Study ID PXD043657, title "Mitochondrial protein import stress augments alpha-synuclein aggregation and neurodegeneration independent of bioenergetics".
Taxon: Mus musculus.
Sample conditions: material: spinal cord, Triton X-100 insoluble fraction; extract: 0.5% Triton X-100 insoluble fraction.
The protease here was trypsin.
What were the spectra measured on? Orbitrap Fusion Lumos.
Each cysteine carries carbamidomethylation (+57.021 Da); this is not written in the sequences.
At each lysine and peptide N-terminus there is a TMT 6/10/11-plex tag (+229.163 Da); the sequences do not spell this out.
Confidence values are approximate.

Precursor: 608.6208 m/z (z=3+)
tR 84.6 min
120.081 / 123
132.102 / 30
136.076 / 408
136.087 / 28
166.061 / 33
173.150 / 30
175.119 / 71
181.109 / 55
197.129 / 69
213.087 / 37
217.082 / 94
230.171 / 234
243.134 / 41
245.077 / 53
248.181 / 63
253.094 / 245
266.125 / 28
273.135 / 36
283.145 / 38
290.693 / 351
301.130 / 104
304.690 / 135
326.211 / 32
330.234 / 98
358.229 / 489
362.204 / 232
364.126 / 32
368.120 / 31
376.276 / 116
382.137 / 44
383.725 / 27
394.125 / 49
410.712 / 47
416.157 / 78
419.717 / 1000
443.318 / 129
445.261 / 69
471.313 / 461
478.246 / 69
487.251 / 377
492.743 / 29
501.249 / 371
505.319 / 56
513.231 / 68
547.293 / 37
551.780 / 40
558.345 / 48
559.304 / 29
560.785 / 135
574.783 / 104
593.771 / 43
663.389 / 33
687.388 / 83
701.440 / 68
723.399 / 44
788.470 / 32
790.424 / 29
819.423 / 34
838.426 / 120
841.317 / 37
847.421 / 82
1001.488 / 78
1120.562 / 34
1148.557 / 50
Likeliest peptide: QLHDDYFYHDEL
Assignment confidence: secure, 99%
Theoretical neutral mass: 1822.8365 Da
Precursor error: +2.2 ppm
Matched intensity: 69%
From protein: Reticulocalbin-2 (Rcn2, Q8BP92)
Protein's organism: Mus musculus
Neutral mass: 1822.841 Da
Order not shown by the fragments: H9-E11
Explained peaks: 132.102 = y1 +L, 513.231 = y4 +HDE, 358.229 = b1 +Q, 471.313 = b2 +L, 304.690 = b3^2 +H, 723.399 = b4 +D, 362.204 = b4^2, 838.426 = b5 +D, 419.717 = b5^2, 1001.488 = b6 +Y, 501.249 = b6^2, 1148.557 = b7 +F, 574.783 = b7^2, 243.134 = y2-18, 410.712 = b5-18^2, 330.234 = a1, 443.318 = a2, 1120.562 = a7, 217.082 = internal-DE-28, 245.077 = internal-DE, 253.094 = internal-HD, 273.135 = internal-YH-28, 301.130 = internal-YH, 364.126 = internal-HDE-18, 368.120 = internal-HDD, 382.137 = internal-HDE, 394.125 = internal-DDY, 416.157 = internal-YHD, 120.081 = F immonium, 136.076 = Y immonium, 230.171 = intact tag